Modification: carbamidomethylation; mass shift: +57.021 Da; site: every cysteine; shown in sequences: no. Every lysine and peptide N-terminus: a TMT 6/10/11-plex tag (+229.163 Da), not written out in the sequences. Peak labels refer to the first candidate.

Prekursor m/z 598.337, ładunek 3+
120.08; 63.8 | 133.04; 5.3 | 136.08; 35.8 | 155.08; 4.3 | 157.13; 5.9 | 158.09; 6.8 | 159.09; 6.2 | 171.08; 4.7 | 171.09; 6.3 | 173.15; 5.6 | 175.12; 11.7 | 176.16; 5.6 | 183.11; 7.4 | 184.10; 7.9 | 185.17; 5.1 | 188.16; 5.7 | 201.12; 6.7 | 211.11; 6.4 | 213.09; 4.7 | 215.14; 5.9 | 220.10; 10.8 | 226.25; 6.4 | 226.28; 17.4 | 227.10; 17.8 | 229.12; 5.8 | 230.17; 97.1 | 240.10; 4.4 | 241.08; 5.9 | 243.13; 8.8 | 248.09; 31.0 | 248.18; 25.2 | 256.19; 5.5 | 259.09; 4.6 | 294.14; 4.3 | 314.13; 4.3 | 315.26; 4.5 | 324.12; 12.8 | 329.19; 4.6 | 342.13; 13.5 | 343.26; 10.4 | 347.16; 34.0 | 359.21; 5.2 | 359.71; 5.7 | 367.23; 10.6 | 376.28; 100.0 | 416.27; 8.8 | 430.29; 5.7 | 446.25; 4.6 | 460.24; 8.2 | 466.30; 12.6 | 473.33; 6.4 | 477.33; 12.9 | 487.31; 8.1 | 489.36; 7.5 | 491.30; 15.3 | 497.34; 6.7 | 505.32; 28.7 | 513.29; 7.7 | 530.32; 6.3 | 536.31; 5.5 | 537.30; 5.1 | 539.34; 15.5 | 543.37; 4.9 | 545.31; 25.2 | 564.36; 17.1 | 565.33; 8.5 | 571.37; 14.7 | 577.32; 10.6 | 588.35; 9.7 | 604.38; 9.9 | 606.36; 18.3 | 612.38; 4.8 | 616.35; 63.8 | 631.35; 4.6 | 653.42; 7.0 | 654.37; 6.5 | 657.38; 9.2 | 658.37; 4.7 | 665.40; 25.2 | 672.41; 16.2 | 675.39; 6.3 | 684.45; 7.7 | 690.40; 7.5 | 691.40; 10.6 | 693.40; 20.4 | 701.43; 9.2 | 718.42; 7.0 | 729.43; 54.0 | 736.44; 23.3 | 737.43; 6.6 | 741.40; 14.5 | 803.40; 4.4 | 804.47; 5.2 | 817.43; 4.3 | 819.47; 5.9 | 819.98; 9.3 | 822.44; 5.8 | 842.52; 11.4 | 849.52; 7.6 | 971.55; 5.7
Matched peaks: [(376.28, "y1 +K"), (505.32, "y2 +E"), (606.36, "y3 +T"), (693.40, "y4 +S"), (822.44, "y5 +E"), (416.27, "b2 +SV"), (545.31, "b3 +E"), (616.35, "b4 +A"), (729.43, "b5 +I"), (842.52, "b6 +L"), (971.55, "b7 +E"), (487.31, "y2-H2O"), (588.35, "y3-H2O"), (675.39, "y4-H2O"), (230.17, "cleaved tag")]
Top hit: SVEAILEESTEK (99%)
PTMs: only the fixed ones
Theoretical neutral mass: 1791.9872 Da
Matched intensity: 35%
Bonds covered: 10 of 11
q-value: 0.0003
Organism: Homo sapiens
Precursor neutral mass: 1791.989 Da
Order not fixed by the main ion series: S1-V2

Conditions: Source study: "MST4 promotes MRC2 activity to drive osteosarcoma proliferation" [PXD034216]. Biological source: Homo sapiens. Recorded for this sample: strain: SaOS-2; material: osteosarcoma cells; tmt mix: MST4 overexpression and empty vector control, three replicates each. Digestion enzyme: trypsin. The instrument was Orbitrap Fusion, and the fragmentation method was HCD.